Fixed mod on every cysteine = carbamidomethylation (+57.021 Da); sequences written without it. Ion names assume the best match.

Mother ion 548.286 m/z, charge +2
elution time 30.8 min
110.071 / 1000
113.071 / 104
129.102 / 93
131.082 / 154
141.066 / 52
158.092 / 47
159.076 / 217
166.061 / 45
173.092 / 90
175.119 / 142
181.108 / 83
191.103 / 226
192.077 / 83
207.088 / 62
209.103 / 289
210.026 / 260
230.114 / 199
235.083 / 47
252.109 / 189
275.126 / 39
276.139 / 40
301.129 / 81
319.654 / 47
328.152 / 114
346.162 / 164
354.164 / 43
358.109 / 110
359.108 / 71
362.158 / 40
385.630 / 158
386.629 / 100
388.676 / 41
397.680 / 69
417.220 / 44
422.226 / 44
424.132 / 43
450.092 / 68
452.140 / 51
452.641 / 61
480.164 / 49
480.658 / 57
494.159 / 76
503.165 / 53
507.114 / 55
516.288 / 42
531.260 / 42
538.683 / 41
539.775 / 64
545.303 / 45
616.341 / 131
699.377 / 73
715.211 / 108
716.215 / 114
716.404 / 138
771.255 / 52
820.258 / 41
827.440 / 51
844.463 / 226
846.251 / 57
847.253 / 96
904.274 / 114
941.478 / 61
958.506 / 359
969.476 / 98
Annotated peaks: 175.119 [y(1)] | 417.220 [y(3)] | 516.288 [y(4)] | 716.404 [y(6)] | 844.463 [y(7)] | 958.506 [y(8)] | 252.109 [b(2)] | 158.092 [y(1)-NH3] | 699.377 [y(6)-NH3] | 827.440 [y(7)-NH3] | 941.478 [y(8)-NH3] | 235.083 [b(2)-NH3] | 362.158 [b(3)-H2O] | 539.775 [precursor-NH3²⁺] | 110.071 [Imm-H]
What it could be:
- HNQSIVNQR	high
Mods: none
Formula: C44H74N18O15
Matched intensity: 36%
Bond coverage: 6 of 8
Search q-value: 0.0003

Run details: Digestion protease: trypsin. Instrument used: Orbitrap Exploris 480. Fragmentation used: HCD.